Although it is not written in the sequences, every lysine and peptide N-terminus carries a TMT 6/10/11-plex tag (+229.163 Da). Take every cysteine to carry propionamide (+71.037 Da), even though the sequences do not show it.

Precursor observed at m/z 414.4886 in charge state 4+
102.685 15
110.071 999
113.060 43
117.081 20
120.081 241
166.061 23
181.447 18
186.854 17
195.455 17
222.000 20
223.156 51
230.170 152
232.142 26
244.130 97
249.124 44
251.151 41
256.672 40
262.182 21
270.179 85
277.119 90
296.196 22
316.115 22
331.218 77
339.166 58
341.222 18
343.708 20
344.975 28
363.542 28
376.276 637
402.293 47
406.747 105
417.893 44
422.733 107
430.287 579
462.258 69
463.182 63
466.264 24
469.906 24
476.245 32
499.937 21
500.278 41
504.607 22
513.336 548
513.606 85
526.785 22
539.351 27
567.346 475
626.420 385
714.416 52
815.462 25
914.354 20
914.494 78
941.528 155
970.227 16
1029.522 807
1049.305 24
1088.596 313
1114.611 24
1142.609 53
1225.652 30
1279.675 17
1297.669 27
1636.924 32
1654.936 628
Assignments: [(110.071, "immonium H"), (1029.522, "b7"), (376.276, "y1"), (1654.936, "precursor"), (430.287, "b2"), (513.336, "y2"), (567.346, "b3"), (626.420, "y3"), (1088.596, "y7"), (120.081, "immonium F"), (941.528, "y6"), (230.170, "whole tag"), (406.747, "y5^2"), (277.119, "int FE"), (914.494, "b6"), (331.218, "b1"), (462.258, "y6-H2O^2"), (463.182, "int FEAD"), (1142.609, "b8"), (714.416, "b4"), (223.156, "int LH-CO"), (402.293, "a2"), (249.124, "int FE-CO"), (251.151, "int LH"), (1225.652, "y8"), (539.351, "a3"), (1114.611, "a8"), (316.115, "int EAD"), (1279.675, "b9")]
Possible sequences: {"TVHFEADLHK": "very high"}
Mods: only the fixed ones | Bonds covered: 9 of 9 | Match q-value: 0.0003 | Protein match: Calmin (Clmn, Q8C5W0) | Observed mass: 1653.925 Da | Residues whose order the peaks leave open: none

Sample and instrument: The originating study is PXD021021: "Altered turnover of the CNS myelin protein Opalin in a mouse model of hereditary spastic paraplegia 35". The biological material was derived from Mus musculus. Recorded for this sample: material: brain myelin; mixed conditions: wild type and FA2H knockout at 6, 13 and 17 months. Proteolytic enzyme: trypsin. The instrument in this experiment was LTQ Orbitrap Velos. Where isotope peaks gave a fragment's charge, it was converted to its singly charged m/z.